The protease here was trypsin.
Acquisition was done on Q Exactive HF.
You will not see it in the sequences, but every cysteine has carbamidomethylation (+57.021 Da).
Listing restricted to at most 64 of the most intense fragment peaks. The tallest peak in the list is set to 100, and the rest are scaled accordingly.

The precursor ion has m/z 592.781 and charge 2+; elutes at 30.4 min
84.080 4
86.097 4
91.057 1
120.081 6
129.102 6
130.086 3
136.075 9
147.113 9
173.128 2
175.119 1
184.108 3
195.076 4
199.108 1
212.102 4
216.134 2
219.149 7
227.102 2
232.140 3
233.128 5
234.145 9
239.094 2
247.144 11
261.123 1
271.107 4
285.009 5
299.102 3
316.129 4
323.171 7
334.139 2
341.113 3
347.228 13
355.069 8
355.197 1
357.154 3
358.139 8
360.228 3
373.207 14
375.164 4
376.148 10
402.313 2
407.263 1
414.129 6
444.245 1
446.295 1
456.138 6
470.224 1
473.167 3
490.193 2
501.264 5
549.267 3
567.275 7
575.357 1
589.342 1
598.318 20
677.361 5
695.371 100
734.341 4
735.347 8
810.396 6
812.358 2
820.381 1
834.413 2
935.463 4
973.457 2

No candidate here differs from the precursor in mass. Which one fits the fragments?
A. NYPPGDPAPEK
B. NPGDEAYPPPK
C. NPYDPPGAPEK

C, peptide NPYDPPGAPEK.

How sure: 99%
What each peak is: y1 = 147.113; y3 = 373.207; y4 = 444.245; y5 = 501.264; y6 = 598.318; y7 = 695.371; y8 = 810.396; y9 = 973.457; b2 = 212.102; b3 = 375.164; b4 = 490.193; b8 = 812.358; y1-H2O = 129.102; y1-NH3 = 130.086; y3-H2O = 355.197; y7-H2O = 677.361; b2-NH3 = 195.076; b3-H2O = 357.154; b3-NH3 = 358.139; b4-NH3 = 473.167; a2 = 184.108; internal PE-CO = 199.108; internal PE = 227.102; internal PY-CO = 233.128; internal PY = 261.123; internal PPGA = 323.171; internal PYD = 376.148; internal PPGAPE = 549.267; imm. K-NH3 = 84.080; imm. Y = 136.075